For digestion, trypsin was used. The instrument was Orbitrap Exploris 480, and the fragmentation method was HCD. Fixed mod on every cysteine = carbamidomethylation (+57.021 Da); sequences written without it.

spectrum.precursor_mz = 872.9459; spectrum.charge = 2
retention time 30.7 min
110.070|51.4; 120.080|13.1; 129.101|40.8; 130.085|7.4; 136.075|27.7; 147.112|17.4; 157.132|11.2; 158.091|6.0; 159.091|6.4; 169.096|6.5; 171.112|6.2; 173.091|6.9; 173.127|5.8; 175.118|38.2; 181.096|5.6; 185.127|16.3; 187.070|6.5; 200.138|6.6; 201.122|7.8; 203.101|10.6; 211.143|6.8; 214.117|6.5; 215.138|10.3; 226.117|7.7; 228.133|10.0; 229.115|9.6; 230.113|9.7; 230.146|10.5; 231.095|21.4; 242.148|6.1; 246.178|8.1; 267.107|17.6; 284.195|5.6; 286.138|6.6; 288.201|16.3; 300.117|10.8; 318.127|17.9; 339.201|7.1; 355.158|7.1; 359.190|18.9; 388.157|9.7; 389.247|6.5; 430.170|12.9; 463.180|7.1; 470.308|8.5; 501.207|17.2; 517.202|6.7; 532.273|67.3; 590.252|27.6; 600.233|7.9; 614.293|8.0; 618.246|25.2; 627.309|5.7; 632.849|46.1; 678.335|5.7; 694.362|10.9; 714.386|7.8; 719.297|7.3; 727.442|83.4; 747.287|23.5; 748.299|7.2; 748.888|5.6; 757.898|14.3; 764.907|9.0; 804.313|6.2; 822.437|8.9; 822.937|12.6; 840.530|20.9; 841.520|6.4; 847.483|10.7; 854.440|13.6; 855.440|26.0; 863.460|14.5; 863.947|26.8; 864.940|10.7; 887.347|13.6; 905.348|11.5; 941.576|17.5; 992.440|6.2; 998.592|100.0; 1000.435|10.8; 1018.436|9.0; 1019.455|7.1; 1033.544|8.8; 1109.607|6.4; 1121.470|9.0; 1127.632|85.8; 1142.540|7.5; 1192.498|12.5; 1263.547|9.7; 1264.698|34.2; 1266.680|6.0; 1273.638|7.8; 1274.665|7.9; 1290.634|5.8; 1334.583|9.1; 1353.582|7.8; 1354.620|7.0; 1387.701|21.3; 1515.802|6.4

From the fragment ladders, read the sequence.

From precursor m/z 872.9459 and charge 2+, the neutral mass comes to 1743.877 Da.

y ladder, read from the C-terminal end, beginning with water plus a proton (19.018):
y1 175.118: +156.100 = R
y2 288.201: +113.083 = L/I
y3 389.247: +101.046 = T
y? 727.442: +338.195 = a gap of unknown composition
y? 840.530: +113.088 = L/I
y? 941.576: +101.046 = T
y? 998.592: +57.016 = G
y? 1127.632: +129.040 = E
y? 1264.698: +137.066 = H
The whole peptide (MH+) lies 480.19 above the last y ion, matching a gap of unknown composition

b ladder as read from the N-terminus, with a proton (1.007) as the base:
b2 231.095: +230.088 = a gap (could be E + T, in either order)
b3 318.127: +87.032 = S
b5 618.246: +300.119 = a gap (could be H + Y, or N + W, in either order)
b6 747.287: +129.041 = E
b7 804.313: +57.026 = G
b8 905.348: +101.035 = T
b9 1018.436: +113.088 = L/I

b 318.127 plus y 1264.698 differs from the neutral mass plus two protons by 163.07 = Y

So far the sequence reads (230.088 Da)SYHEGTL(338.195 Da)TLR, with masses in place of the unread parts. L is written for L/I.

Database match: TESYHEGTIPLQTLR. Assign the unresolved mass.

230.088 = TE (calculated 230.090)
338.195 = PLQ (calculated 338.195)
Its calculated mass is 1743.879 Da, and the precursor gives 1743.877.

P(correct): 0.99
Ion assignments: imm(H) at 110.07, imm(Y) at 136.08, y1-NH3 at 158.09, y1 at 175.12, int(EG) at 187.07, a2 at 203.10, int(IP) at 211.14, int(TI) at 215.14, int(QT) at 230.11, b2 at 231.10, int(LQ) at 242.15, int(HE) at 267.11, y2 at 288.20, b3-H2O at 300.12, b3 at 318.13, int(PLQ) at 339.20, int(SYH) at 388.16, y3 at 389.25, int(YHE) at 430.17, b4-H2O at 463.18, int(ESYH) at 517.20, a5 at 590.25, b5-H2O at 600.23, b5 at 618.25, y11++ at 632.85, y12++ at 714.39, a6 at 719.30, y6 at 727.44, b6 at 747.29, y13-H2O++ at 748.89, y13++ at 757.90, b7 at 804.31, y7 at 840.53, p-H2O++ at 863.95, b8-H2O at 887.35, b8 at 905.35, y8 at 941.58, y9 at 998.59, b9-H2O at 1000.44, b9 at 1018.44, y10-H2O at 1109.61, y10 at 1127.63, y11 at 1264.70